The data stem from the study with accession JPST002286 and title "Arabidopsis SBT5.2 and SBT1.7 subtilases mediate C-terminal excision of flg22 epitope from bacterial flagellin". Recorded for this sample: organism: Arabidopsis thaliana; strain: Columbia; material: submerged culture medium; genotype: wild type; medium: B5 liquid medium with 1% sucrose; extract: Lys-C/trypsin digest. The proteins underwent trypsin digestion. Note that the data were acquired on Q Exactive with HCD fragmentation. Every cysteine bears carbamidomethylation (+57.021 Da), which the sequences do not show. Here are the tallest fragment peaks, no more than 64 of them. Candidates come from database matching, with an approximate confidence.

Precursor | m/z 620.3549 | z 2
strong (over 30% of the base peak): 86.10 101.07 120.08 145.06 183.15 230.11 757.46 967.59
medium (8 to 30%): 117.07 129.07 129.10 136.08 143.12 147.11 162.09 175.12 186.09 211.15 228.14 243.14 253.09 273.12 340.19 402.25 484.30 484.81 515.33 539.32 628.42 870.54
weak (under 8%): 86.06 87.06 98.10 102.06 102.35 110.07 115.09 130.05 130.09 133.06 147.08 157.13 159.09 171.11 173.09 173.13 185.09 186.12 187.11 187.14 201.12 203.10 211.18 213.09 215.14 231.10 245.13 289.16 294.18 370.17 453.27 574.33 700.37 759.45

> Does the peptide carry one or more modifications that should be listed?
No.

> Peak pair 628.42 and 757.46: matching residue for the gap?
They sit 129.04 apart, and that matches glutamate (E) (residue mass 129.04).

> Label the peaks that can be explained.
175.12,y1
289.16,y2
402.25,y3
515.33,y4
628.42,y5
757.46,y6
870.54,y7
967.59,y8
484.30,y8++
145.06,b2
273.12,b3
370.17,b4
539.32,y9-H2O++
117.07,a2
245.13,a3
183.15,PL-CO internal
186.09,GQ internal
211.15,PL internal
215.14,LE-CO internal
228.14,LN internal
243.14,LE internal
340.19,PLE internal
453.27,PLEI internal
86.10,Imm-L/I
87.06,Imm-N
101.07,Imm-Q
102.06,Imm-E
484.81,y8++ iso1

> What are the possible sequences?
{"SGQPLEILLNR": 0.99}

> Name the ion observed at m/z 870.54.
The peak at m/z 870.54 is the ion y7, which here means the last 7 residues (LEILLNR), charge 1+.

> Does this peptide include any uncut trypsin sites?
No missed cleavages.